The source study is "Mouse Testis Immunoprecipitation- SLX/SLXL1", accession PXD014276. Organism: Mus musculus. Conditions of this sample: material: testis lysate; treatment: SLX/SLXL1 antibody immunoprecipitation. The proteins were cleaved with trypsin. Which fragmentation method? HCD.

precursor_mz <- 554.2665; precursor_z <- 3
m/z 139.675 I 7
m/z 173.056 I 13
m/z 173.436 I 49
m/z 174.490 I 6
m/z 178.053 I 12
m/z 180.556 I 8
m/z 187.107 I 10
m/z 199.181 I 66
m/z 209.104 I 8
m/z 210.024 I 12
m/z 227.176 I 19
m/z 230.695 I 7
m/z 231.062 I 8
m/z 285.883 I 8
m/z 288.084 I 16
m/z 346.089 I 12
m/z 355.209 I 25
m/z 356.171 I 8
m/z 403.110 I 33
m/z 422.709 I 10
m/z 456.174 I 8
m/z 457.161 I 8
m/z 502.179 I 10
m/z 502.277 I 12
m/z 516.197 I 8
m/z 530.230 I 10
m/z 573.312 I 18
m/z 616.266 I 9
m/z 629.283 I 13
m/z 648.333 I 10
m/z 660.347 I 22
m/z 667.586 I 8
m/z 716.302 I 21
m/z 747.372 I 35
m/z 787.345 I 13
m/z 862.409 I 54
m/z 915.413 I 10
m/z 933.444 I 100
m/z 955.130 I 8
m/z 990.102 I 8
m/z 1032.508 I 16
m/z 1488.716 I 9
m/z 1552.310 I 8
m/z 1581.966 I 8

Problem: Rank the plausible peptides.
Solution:
1. LLGDDDVADSSAFHAK [0.99]

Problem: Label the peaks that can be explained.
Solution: 933.444 = y9, 199.181 = a2, 862.409 = y8, 747.372 = y7, 403.110 = internal GDDD, 355.209 = y3, 660.347 = y6, 227.176 = b2, 573.312 = y5, 288.084 = internal GDD, 1032.508 = y10, 173.056 = internal GD, 629.283 = b6, 502.277 = y4, 346.089 = internal DDD, 422.709 = y8-H2O²⁺, 209.104 = internal HA, 231.062 = internal DD, 356.171 = internal AFH

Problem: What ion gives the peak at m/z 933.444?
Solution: The ion y9 accounts for m/z 933.444: the last 9 residues (ADSSAFHAK), charge 1+.

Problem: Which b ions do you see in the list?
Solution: b2 and b6.

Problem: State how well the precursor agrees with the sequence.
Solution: That is an error of +2.2 ppm, since the calculated m/z is 554.2653.